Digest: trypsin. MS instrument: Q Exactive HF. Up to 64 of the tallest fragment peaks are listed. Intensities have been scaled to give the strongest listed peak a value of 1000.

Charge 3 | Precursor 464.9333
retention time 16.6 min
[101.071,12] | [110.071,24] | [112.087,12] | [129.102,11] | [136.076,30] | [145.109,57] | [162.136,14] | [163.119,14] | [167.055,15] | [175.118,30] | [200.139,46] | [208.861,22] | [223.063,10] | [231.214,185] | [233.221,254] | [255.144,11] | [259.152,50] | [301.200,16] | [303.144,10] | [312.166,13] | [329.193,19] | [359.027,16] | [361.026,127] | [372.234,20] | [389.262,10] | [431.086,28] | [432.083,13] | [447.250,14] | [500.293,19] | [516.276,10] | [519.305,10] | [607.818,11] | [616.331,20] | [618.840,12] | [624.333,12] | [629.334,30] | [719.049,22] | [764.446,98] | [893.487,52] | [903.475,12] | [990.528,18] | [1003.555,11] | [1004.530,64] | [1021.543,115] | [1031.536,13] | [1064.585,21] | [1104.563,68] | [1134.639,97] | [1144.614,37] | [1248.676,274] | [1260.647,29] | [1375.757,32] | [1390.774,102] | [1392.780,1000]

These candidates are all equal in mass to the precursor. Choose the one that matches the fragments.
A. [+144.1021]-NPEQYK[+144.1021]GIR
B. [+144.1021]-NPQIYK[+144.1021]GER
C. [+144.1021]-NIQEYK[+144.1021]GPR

(C)
Matched b and y ions: 4 for A, 4 for B and 13 for C.

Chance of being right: 99%
Fragment ions:
- precursor, 1392.780
- y7, 1021.543
- y5, 764.446
- y8, 1134.639
- y7-17, 1004.530
- intact tag, 145.109
- y6, 893.487
- b1, 259.152
- b4, 629.334
- y1, 175.118
- immonium Y, 136.076
- b6, 1064.585
- b2, 372.234
- y3, 329.193
- b3, 500.293
- y4^2+, 301.200
- y6^2+, 447.250
- y3-17, 312.166
- immonium R-17, 112.087
- immonium Q, 101.071
- y7-18, 1003.555
- y2-17, 255.144